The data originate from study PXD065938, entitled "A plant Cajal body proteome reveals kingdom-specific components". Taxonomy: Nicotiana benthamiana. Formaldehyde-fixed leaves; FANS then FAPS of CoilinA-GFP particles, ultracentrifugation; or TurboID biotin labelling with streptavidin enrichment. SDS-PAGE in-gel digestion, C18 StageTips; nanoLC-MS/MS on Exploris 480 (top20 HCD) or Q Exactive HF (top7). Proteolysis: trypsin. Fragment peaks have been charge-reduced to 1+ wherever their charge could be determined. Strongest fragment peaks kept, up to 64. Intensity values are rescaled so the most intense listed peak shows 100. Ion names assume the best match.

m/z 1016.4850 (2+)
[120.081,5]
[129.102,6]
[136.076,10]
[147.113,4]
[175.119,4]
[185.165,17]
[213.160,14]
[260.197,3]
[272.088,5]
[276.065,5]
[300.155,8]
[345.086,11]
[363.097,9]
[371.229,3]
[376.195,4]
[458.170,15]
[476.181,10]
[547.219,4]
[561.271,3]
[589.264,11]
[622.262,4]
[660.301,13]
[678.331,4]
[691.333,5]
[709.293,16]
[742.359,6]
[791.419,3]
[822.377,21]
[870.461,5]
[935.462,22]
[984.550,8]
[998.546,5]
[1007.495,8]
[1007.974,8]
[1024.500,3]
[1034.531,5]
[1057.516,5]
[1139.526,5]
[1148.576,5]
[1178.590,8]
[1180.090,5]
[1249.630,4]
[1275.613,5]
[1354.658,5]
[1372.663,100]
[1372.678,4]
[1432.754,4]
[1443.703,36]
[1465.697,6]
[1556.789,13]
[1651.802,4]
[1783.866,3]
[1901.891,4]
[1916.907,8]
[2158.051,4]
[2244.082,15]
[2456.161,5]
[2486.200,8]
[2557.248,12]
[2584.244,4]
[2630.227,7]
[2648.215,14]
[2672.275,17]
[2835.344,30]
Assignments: 129.10: y1-H2O | 136.08: Y immonium | 147.11: y1 | 276.07: b2 | 345.09: b3-H2O | 363.10: b3 | 458.17: b4-H2O | 476.18: b4 | 561.27: a5 | 589.26: b5 | 660.30: b6 | 678.33: y6 | 791.42: y7 | 1007.97: parent-NH3(2+) | 1275.61: y11 | 1372.66: y12 | 1443.70: y13 | 1556.79: y14
Assignment: DC[Carbamidomethyl]SLLAPGTYYLTEVDSK 0.99
Modified residues: carbamidomethylation on C2 | Calculated mass: 2030.9507 Da | Precursor error: +2.3 ppm | Cleavages seen: 9 of 17 | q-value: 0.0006 | Order taken from the database: D1-C2, G8-Y11, T13-S17